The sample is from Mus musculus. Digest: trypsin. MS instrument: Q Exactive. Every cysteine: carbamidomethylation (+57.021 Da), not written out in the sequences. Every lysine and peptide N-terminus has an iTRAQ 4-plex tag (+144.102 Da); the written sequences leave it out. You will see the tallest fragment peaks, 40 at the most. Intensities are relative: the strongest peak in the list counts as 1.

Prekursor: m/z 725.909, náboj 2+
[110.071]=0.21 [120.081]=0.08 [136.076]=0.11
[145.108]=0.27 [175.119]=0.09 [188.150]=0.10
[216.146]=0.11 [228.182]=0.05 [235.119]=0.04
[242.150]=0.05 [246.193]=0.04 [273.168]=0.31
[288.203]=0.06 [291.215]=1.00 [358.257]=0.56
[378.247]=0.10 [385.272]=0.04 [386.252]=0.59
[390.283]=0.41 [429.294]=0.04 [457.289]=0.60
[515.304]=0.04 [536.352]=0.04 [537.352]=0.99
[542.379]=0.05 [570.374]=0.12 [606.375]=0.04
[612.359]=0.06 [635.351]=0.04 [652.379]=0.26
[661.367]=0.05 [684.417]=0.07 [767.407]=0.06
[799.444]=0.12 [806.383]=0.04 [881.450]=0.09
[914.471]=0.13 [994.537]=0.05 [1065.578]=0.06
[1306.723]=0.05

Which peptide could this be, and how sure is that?
AGIALNDN[Deamidated]FVK [firm, 99%]

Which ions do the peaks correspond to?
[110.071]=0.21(?) [120.081]=0.08(imm(F)) [136.076]=0.11(?)
[145.108]=0.27(cleaved tag) [175.119]=0.09(?) [188.150]=0.10(a_1)
[216.146]=0.11(b_1) [228.182]=0.05(?) [235.119]=0.04(?)
[242.150]=0.05(int. GIA) [246.193]=0.04(?) [273.168]=0.31(b_2)
[288.203]=0.06(?) [291.215]=1.00(y_1) [358.257]=0.56(a_3)
[378.247]=0.10(?) [385.272]=0.04(?) [386.252]=0.59(b_3)
[390.283]=0.41(y_2) [429.294]=0.04(a_4) [457.289]=0.60(b_4)
[515.304]=0.04(?) [536.352]=0.04(?) [537.352]=0.99(y_3)
[542.379]=0.05(a_5) [570.374]=0.12(b_5) [606.375]=0.04(?)
[612.359]=0.06(?) [635.351]=0.04(y_4-NH3) [652.379]=0.26(y_4)
[661.367]=0.05(?) [684.417]=0.07(b_6) [767.407]=0.06(y_5)
[799.444]=0.12(b_7) [806.383]=0.04(?) [881.450]=0.09(y_6)
[914.471]=0.13(b_8) [994.537]=0.05(y_7) [1065.578]=0.06(y_8)
[1306.723]=0.05(?)

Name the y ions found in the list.
y1, y2, y3, y4, y5, y6, y7 and y8.

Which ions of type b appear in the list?
b1, b2, b3, b4, b5, b6, b7 and b8.